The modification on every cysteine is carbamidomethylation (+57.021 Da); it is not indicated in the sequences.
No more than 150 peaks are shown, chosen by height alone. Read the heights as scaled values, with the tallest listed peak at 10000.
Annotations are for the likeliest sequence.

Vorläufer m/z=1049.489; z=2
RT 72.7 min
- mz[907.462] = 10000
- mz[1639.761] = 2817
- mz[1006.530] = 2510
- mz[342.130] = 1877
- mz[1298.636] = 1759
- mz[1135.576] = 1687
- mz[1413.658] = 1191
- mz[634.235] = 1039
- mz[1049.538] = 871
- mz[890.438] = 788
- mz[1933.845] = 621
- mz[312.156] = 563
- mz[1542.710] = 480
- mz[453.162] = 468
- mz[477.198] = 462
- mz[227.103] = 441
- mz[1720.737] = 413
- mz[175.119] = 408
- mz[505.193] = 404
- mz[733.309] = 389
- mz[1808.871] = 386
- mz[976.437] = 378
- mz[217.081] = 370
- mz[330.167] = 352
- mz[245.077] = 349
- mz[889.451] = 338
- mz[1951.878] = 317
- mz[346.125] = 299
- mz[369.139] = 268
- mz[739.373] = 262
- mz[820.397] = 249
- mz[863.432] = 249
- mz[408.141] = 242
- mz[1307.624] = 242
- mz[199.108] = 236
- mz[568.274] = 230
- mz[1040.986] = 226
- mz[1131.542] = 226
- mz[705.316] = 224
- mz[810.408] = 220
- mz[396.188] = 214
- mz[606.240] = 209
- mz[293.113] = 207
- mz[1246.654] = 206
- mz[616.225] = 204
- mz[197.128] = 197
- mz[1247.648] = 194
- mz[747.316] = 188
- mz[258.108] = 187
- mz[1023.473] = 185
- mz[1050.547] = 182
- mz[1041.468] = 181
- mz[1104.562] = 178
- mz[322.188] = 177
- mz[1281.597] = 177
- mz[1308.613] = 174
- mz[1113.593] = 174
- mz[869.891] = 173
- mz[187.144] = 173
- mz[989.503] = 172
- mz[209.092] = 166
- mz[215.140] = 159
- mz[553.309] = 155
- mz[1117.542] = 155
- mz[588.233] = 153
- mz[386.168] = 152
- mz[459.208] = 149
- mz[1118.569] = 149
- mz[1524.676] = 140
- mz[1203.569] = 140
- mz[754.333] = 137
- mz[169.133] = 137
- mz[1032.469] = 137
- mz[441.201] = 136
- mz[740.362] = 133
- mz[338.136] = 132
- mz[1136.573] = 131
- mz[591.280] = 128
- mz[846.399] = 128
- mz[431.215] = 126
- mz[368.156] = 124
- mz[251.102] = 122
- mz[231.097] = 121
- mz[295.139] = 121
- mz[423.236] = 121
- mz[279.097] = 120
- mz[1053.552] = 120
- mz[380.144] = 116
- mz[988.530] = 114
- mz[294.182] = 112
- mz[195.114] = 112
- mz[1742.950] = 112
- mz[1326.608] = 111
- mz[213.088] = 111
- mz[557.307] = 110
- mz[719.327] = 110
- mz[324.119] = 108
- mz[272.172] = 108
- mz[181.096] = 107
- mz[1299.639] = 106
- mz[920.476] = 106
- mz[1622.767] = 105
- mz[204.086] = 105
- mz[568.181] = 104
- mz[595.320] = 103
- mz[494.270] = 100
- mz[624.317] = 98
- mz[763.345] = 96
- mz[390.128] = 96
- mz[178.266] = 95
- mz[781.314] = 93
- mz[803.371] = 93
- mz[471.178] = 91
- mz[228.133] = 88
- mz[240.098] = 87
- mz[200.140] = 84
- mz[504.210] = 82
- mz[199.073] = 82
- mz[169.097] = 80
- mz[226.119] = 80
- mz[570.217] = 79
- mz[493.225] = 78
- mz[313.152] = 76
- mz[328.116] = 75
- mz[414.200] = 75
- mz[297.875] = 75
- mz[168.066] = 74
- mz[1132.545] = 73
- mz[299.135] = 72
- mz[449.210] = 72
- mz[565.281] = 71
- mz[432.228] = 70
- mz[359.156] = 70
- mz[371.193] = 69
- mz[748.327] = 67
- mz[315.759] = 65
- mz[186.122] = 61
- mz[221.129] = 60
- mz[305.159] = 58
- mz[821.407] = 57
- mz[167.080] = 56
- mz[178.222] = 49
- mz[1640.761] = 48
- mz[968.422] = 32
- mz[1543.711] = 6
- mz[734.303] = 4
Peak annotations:
- y1, 175.119
- y2, 322.188
- y3, 423.236
- y4, 494.270
- y5, 595.320
- y7, 739.373
- y8, 810.408
- y9, 907.462
- y10, 1006.530
- y11, 1135.576
- y12, 1298.636
- y13, 1413.658
- y14, 1542.710
- y15, 1639.761
- b2, 215.140
- b3, 330.167
- b4, 459.208
- y2-NH3, 305.159
- y9-H2O, 889.451
- y9-NH3, 890.438
- y10-H2O, 988.530
- y10-NH3, 989.503
- y12-NH3, 1281.597
- y14-NH3²⁺, 763.345
- b2-H2O, 197.128
- b3-H2O, 312.156
- b4-H2O, 441.201
- a2, 187.144
- a4, 431.215
- int. PA, 169.097
- int. TD-H2O, 199.073
- int. EP-CO, 199.108
- int. EP-H2O, 209.092
- int. TD, 217.081
- int. PAG, 226.119
- int. EP, 227.103
- int. DE, 245.077
- int. DY-CO, 251.102
- int. DY, 279.097
- int. YE, 293.113
- int. PAGS, 313.152
- int. DEP-H2O, 324.119
- int. TDE-H2O, 328.116
- int. DEP, 342.130
- int. TDE, 346.125
- int. EDY-H2O, 390.128
- int. EDY, 408.141
- int. PAGST, 414.200
- int. PEDY, 505.193
- int. PEDYE, 634.235
- int. PEDYEV, 733.309
- y11+i, 1136.573
- y12+i, 1299.639
- y14+i, 1543.711
- y15+i, 1640.761
Call: ITDEPEDYEVPAGSTATFR - 99%
Bond coverage: 16 of 18 | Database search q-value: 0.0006 | Source protein: Ig-like domain-containing protein (g.41734, A0A1B6GFS1)

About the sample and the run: Spermatostyles microdissected from seminal vesicles, sperm removed, solubilised in Laemmli buffer, separated by SDS-PAGE into 4 slices, in-gel trypsin digestion; nanoLC C18 90 min gradient on Orbitrap Fusion Lumos, data-dependent top-20 CID MS/MS. Recorded for this sample: organism: Cuerna striata; material: spermatostyles (pooled from several males); extract: SDS-PAGE gel slice, in-gel tryptic digest; fraction: gel slice 2. Proteins were proteolysed with trypsin. MS instrument: Orbitrap Fusion Lumos.